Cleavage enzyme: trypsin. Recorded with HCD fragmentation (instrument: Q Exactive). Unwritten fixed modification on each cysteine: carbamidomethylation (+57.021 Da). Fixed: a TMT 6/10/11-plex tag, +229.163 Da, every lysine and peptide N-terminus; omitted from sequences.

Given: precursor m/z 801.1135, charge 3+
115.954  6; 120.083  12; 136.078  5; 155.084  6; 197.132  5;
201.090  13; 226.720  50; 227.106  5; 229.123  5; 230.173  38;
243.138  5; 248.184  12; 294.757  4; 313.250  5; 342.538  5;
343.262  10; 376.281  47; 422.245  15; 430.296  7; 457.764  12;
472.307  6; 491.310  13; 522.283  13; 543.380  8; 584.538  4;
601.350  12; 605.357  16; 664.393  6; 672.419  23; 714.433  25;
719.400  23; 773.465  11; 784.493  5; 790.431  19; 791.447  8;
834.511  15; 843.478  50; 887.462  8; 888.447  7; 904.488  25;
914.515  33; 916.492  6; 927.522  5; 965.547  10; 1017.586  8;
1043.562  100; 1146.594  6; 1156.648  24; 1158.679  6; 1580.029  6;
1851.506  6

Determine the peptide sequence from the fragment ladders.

The precursor at m/z 801.1135 with charge 3+ has a neutral mass of 2400.319 Da.

y series, read from the C-terminus, beginning at water plus a proton (19.018):
y1 376.281: +357.263 = K(+229.16)
y2 491.310: +115.029 = D
y3 605.357: +114.047 = N
y4 719.400: +114.043 = N
y5 790.431: +71.031 = A
y6 904.488: +114.057 = N
y7 1017.586: +113.098 = L/I
The whole peptide (MH+) lies 1383.74 above the last y ion, matching a gap, not read here

b series, read from the N-terminus, starting from a proton (1.007):
b1 343.262: +342.255 = L/I with the terminal +229.16
b2 472.307: +129.045 = E
b3 601.350: +129.043 = E
b4 714.433: +113.083 = L/I
b5 843.478: +129.045 = E
b6 914.515: +71.037 = A
b7 1043.562: +129.047 = E
b8 1156.648: +113.086 = L/I

The complement of y 1017.586 lies 228.10 from b 1156.648: a gap that fits D + L/I, or E + V, or M + P, or N + N (order open)

The steps fix LEELEAEL[228.10 Da]LNANNDK, where a mass stands for residues that they leave open. I and L are not distinguished.

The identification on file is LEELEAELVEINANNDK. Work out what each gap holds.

228.10 = VE (calculated 228.111)
Peptide mass: 2400.279 Da (calculated).

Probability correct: 0.99
Peaks accounted for: 1043.562 b7, 843.478 b5, 376.281 y1, 230.173 cleaved tag, 914.515 b6, 904.488 y6, 714.433 b4, 1156.648 b8, 719.400 y4, 790.431 y5, 605.357 y3, 201.090 internal EA, 491.310 y2, 601.350 b3, 343.262 b1, 887.462 y6-NH3, 791.447 y5 isotope, 1017.586 y7, 472.307 b2, 229.123 internal VE, 243.138 internal EL